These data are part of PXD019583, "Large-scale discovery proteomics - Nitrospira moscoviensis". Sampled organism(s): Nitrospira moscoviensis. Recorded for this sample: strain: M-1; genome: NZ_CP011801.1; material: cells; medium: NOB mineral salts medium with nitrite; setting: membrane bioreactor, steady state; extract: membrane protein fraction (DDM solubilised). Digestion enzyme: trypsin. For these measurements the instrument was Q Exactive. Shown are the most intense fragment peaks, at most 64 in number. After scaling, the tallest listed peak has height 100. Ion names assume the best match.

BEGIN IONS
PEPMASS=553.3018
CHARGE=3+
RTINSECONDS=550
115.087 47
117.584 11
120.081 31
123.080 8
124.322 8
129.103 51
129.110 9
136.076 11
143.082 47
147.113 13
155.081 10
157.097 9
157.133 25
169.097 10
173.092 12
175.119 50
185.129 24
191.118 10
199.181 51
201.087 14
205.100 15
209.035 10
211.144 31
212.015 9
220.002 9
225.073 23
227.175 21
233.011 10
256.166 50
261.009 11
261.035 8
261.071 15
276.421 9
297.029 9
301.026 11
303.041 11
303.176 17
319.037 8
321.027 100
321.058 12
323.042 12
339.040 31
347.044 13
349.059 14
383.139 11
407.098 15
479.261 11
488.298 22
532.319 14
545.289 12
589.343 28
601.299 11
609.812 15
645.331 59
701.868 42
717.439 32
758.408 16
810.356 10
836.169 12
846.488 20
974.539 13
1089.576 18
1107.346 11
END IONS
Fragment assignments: 175.119 y1 +R, 303.176 y2 +Q, 488.298 y3 +K[Carbamidomethyl], 589.343 y4 +T, 717.439 y5 +K, 846.488 y6 +E, 974.539 y7 +Q, 1089.576 y8 +D, 545.289 y8^2, 609.812 y9^2 +E, 645.331 y10^2 +A, 701.868 y11^2 +L, 758.408 y12^2 +L, 143.082 b2 +AA, 256.166 b3 +L, 479.261 y7-NH3^2, 601.299 y9-NH3^2, 115.087 a2
Sequence: AALLAEDQEKTK[Carbamidomethyl]QR - 85% or AALLAEDQEK[Carbamidomethyl]TKQR - 5%
Localization is not certain.
Matched intensity: 40%; Cleavages seen: 12 of 13; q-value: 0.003; From protein: OmpA-like domain-containing protein (NITMOv2_2507, A0A0K2GD97); Position in protein: 263-276; Species: Nitrospira moscoviensis; Neutral mass: 1656.884 Da